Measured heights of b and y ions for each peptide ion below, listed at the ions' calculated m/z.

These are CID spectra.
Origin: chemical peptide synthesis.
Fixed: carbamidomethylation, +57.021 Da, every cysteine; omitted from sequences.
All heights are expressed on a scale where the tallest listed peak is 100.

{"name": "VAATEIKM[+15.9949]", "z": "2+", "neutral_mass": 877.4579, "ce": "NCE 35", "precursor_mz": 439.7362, "mz": [166.053,171.113,242.150,294.148,343.198,354.683,390.202,407.232,472.240,536.275,585.324,637.323,708.360,713.419,779.397], "int": [13,38,13,12,9,12,4,29,9,21,9,33,100,12,13], "ann": ["y1","b2","b3","y2","b4","y6++","y7++","y3","b5","y4","b6","y5","y6","b7","y7"]}

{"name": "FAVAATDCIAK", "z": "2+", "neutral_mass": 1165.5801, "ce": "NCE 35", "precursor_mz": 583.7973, "mz": [218.150,219.113,318.181,331.234,354.173,389.218,389.692,425.210,460.255,474.745,491.265,510.263,561.303,606.292,676.330,707.339,778.376,836.361,849.413,948.482,949.445,1019.519,1020.482], "int": [4,30,32,2,2,24,6,2,25,34,8,10,23,22,4,61,76,3,100,39,24,2,11], "ann": ["y2","b2","b3","y3","y6++","b4","y7++","y8++","b5","y9++","y4","y10++","b6","y5","b7","y6","y7","b8","y8","y9","b9","y10","b10"]}

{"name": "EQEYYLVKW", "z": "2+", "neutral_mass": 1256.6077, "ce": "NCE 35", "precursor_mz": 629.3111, "mz": [205.097,258.108,333.192,387.151,432.261,500.761,527.266,545.345,550.214,708.408,713.278,826.362,871.471,925.430,1000.514,1053.525], "int": [18,3,100,1,23,2,7,42,1,33,3,6,14,34,15,13], "ann": ["y1","b2","y2","b3","y3","y7++","b8++","y4","b4","y5","b5","b6","y6","b7","y7","b8"]}

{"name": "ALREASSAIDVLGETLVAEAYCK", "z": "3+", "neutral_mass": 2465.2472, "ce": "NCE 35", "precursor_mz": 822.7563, "mz": [271.158,307.143,341.230,470.207,477.242,507.764,527.766,541.244,557.299,592.287,613.841,620.798,628.341,642.351,670.286,677.340,706.873,715.373,726.874,741.324,757.396,784.387,786.410,813.938,840.392,840.929,863.473,876.448,899.495,919.964,953.476,963.480,999.031,1014.521,1054.524,1063.520,1080.563,1113.590,1141.570,1160.578,1183.566,1226.674,1240.588,1283.695,1353.672,1412.738,1626.870], "int": [2,23,2,77,1,6,2,72,22,2,11,3,4,8,98,4,10,4,4,97,32,7,7,8,89,39,43,7,60,4,25,63,100,15,17,2,36,19,1,37,8,9,26,2,5,2,1], "ann": ["b5++","y2","b3","y3","y8++","b10++","y9++","y4","b11++","y10++","b12++","y11++","b6","b13++","y5","y12++","b14++","b7","y13++","y6","b15++","y14++","b8","b16++","y7","y15++","b17++","y16++","b9","y17++","y8","y18++","b20++","b10","y9","y20++","b21++","b11","y21++","b22++","y10","b12","y11","b13","y12","b14","b16"]}

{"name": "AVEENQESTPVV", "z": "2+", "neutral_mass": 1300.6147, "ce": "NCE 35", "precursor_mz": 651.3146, "mz": [217.155,300.155,314.207,415.255,429.198,502.287,543.241,631.330,671.299,759.388,800.342,873.431,887.374,988.422,1002.474,1085.475,1184.543], "int": [1,3,55,24,7,13,28,37,31,6,24,11,24,100,6,3,7], "ann": ["y2","b3","y3","y4","b4","y5","b5","y6","b6","y7","b7","y8","b8","b9","y9","b10","b11"]}

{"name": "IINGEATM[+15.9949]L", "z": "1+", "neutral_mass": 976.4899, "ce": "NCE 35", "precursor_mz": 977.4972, "mz": [279.137,341.218,380.185,451.222,527.282,580.265,598.320,637.286,699.367,751.329,846.403,864.413], "int": [2,3,15,19,18,11,28,28,36,75,100,9], "ann": ["y2","b3","y3","y4","b5","y5","b6","y6","b7","y7","b8","y8"]}

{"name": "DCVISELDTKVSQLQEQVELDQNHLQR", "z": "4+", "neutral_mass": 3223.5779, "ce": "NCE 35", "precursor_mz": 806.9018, "mz": [276.065,375.133,398.215,455.728,460.572,488.217,512.270,546.273,553.320,575.249,576.791,581.276,583.967,626.326,630.811,667.363,674.327,688.687,690.355,704.292,731.385,738.356,754.876,765.068,795.422,817.376,818.906,841.105,858.927,875.448,884.119,910.449,913.130,923.449,932.403,937.115,939.477,950.825,974.810,982.993,983.847,987.478,1017.496,1023.533,1032.527,1033.451,1037.012,1096.575,1101.533,1147.098,1152.576,1158.075,1161.546,1260.614,1261.154], "int": [5,11,1,3,2,5,2,1,1,2,2,3,2,4,3,2,5,3,6,2,4,4,13,7,17,3,4,3,3,11,13,3,52,4,4,2,7,100,3,8,66,2,2,3,7,6,3,5,2,2,1,3,3,2,2], "ann": ["b2","b3","y6++","y7++","y11+++","b4","y8++","y13+++","y4","b5","y9++","b10++","y14+++","y10++","b11++","y5","b12++","y17+++","y11++","b6","y18+++","b13++","y12++","y19+++","y6","b7","y13++","y21+++","b15++","y14++","y22+++","y7","y23+++","b16++","b8","b24+++","y15++","y24+++","b25+++","y16++","y25+++","b17++","b26+++","y8","y17++","b9","b18++","y18++","b19++","y19++","y9","b20++","b10","b11","y21++"]}

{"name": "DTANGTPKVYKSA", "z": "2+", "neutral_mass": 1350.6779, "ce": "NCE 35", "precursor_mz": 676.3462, "mz": [217.082,288.119,305.182,396.734,402.162,442.727,459.183,468.245,475.769,524.259,532.790,560.231,567.314,568.309,588.306,618.833,631.822,695.409,785.379,792.461,884.447,893.509,950.531,1047.510,1064.573,1135.611,1175.605], "int": [4,2,8,2,5,3,5,18,1,15,17,26,10,21,29,48,100,2,4,73,41,9,24,55,12,4,20], "ann": ["b2","b3","y3","y7++","b4","b9++","b5","y4","y9++","b10++","y10++","b6","y5","y11++","b11++","y12++","b12++","y6","b8","y7","b9","y8","y9","b10","y10","y11","b11"]}

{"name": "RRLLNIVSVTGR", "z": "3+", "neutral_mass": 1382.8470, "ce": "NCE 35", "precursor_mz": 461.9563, "mz": [157.108,175.119,213.650,216.632,232.140,270.192,313.210,327.214,333.188,383.756,423.246,426.294,432.257,433.290,476.806,519.289,526.340,539.378,576.864,605.375,614.380,618.357,653.421,731.441,766.505,845.484,958.568,1071.652], "int": [5,10,3,1,3,3,8,38,16,23,2,2,16,36,18,100,9,3,9,23,25,37,3,7,3,2,1,1], "ann": ["b2++","y1","b3++","y4++","y2","b4++","b2","b5++","y3","b6++","y8++","b3","y4","b7++","b8++","y5","b9++","b4","b10++","b11++","y11++","y6","b5","y7","b6","y8","y9","y10"]}

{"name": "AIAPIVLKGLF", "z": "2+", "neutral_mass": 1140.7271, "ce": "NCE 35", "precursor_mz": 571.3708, "mz": [166.086,185.128,256.166,279.170,336.192,353.218,395.265,432.289,443.792,464.287,466.302,479.310,488.831,535.852,577.371,676.439,678.455,789.523,806.550,863.571,886.576,957.613,976.655], "int": [3,8,14,3,2,1,1,1,100,9,4,73,9,4,6,8,8,4,4,7,55,19,26], "ann": ["y1","b2","b3","y2","y3","b4","y7++","b9++","y8++","y4","b5","y9++","b10++","y10++","y5","y6","b7","y7","b8","b9","y8","y9","b10"]}